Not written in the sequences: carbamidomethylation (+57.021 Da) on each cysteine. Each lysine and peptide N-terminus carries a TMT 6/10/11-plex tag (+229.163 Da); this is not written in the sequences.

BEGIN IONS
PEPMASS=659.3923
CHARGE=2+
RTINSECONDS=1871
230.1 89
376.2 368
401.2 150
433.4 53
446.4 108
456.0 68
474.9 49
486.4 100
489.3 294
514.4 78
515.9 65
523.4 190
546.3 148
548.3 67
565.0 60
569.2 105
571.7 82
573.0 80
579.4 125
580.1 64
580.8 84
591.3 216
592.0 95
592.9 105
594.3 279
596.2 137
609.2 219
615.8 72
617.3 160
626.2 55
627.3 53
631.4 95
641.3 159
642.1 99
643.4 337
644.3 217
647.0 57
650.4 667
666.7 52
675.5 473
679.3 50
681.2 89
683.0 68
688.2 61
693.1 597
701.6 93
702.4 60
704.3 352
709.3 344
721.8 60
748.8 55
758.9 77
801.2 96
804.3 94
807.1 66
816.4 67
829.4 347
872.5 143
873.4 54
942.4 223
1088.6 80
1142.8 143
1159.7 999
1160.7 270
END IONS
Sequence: GNLEGELK
P(correct): 95%
Runners-up: none found
Mods: only the fixed ones
Formula: C52[13C]8H102N12[15N]2O18
Calculated mass: 1316.7706 Da
Explained intensity: 30%
Bonds covered: 5 of 7
From protein: Keratin, type II cytoskeletal 2 oral (KRT76, Q01546)
Protein's organism: Homo sapiens
Interpreted peaks:
ion	m/z
y1	376.2
y2	489.3
y4	675.5
y5	804.3
b2	401.2
b3	514.4
b4	643.4
b6	829.4
b7	942.4
b4-NH3	626.2
a3	486.4
prec-H2O 2+	650.4

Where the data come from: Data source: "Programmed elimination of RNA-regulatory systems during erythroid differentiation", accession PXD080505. The study covers Homo sapiens and Mus musculus. Conditions of this sample: material: sorted blood reticulocytes; method: TMT multiplexed, SPS-MS3 with FAIMS; fraction: BPRP fraction 12. Proteins were cut into peptides with trypsin. For these spectra the fragmentation method was CID. Expect fragment mass errors of up to 0.5 m/z.